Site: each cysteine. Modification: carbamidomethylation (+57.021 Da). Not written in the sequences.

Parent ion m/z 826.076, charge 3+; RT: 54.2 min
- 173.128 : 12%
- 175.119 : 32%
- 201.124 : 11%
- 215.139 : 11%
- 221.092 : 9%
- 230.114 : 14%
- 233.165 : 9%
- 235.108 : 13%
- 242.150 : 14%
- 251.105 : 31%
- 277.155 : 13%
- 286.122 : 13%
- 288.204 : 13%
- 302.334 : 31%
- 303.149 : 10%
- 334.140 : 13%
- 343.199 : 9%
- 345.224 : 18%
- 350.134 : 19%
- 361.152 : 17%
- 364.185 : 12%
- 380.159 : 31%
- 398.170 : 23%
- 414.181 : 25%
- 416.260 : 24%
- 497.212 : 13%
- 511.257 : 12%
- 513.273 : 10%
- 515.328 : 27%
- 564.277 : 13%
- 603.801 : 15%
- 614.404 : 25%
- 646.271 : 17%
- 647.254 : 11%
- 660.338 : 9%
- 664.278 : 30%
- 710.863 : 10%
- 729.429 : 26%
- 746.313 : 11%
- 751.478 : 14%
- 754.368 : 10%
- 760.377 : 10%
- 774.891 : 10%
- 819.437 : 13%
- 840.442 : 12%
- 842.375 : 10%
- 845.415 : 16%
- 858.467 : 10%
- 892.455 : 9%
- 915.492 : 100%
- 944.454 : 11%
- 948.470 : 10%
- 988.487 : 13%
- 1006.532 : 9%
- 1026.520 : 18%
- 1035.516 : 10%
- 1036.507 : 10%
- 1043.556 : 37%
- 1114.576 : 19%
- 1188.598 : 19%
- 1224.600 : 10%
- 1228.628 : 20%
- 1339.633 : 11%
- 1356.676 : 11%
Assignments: 915.492 [y(9)+]; 1043.556 [y(10)+]; 175.119 [y(1)+]; 251.105 [internal SY]; 380.159 [b(3)-H2O+]; 515.328 [y(5)+]; 729.429 [y(7)+]; 614.404 [y(6)+]; 416.260 [y(4)+]; 398.170 [b(3)+]; 1228.628 [y(12)+]; 350.134 [internal YGE]; 1114.576 [y(11)+]; 345.224 [y(3)+]; 1026.520 [y(10)-NH3+]; 242.150 [internal LQ]; 277.155 [internal YL]; 235.108 [b(2)+]; 334.140 [internal GEF]; 288.204 [y(2)+]; 364.185 [internal SYL]; 840.442 [y(8)-H2O+]; 511.257 [b(4)+]; 1356.676 [y(13)+]; 858.467 [y(8)+]; 513.273 [y(10)-H2O++]; 842.375 [b(7)-H2O+]; 221.092 [internal YG]
ID: FSYLYGEFLQNAQGEDVVAGIR
Certainty: 0.99
Lower-ranked matches: none
Formula: C113H166N28O35 | Calculated mass: 2475.2070 Da | Matched intensity: 56% | Bonds covered: 16 of 21 | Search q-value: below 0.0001 | Organism: Giardia duodenalis | Order not shown by the fragments: F1-S2, Y5-L9

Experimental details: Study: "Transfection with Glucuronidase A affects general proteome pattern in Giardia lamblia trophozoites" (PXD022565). Species sampled: Giardia duodenalis assemblage B. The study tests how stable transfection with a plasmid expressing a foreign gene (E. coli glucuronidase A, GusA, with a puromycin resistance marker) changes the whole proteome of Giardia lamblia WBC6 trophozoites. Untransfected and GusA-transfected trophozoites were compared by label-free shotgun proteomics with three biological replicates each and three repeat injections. Recorded for this sample: strain: WBC6; material: trophozoites; genotype: wild type (untransfected); medium: modified TYI-S-33. The sample was digested using trypsin. Mass spectrometer: Q Exactive HF. Fragmentation method: HCD.